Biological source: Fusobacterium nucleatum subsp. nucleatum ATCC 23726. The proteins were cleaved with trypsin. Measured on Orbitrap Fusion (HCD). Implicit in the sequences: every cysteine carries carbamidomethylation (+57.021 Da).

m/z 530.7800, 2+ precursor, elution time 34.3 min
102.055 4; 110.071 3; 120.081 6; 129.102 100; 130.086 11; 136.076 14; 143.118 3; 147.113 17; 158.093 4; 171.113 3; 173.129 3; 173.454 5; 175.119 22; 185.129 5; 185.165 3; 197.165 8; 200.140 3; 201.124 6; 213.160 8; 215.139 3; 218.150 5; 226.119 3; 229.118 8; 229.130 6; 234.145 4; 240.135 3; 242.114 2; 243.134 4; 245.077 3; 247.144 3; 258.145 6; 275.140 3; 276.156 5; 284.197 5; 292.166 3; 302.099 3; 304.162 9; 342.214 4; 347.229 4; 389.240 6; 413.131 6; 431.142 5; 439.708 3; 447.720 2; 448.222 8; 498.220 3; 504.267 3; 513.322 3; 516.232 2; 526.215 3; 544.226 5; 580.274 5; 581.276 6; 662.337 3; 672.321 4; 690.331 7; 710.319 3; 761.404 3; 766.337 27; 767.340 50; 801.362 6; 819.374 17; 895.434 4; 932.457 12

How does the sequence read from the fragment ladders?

At charge 2+, a precursor m/z of 530.7800 gives a neutral mass of 1059.545 Da.

y-ion series, C-terminus onward, starting at 19.018 (water plus a proton):
y1 147.113: +128.095 = K
y2 276.156: +129.043 = E
y3 389.240: +113.084 = L/I
y4 504.267: +115.027 = D
y? 690.331: +186.064 = a mass that would fit W, or A + D, or E + G
y? 819.374: +129.043 = E
y? 932.457: +113.083 = L/I
From the last y ion up to MH+: 128.10 = K

These steps get as far as KLE[186.064 Da]DLEK, leaving the gaps open. Any L could be I.

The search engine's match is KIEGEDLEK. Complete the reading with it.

GE weighs 186.064, for the gap of 186.064.
Calculated mass 1059.545 Da; observed 1059.545 Da.

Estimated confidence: 0.99
Ion assignments: {"102.055": "imm(E)", "129.102": "y1-H2O", "130.086": "y1-NH3", "147.113": "y1", "258.145": "y2-H2O", "276.156": "y2", "389.240": "y3", "504.267": "y4", "672.321": "b6", "690.331": "y6", "801.362": "y7-H2O", "819.374": "y7", "932.457": "y8"}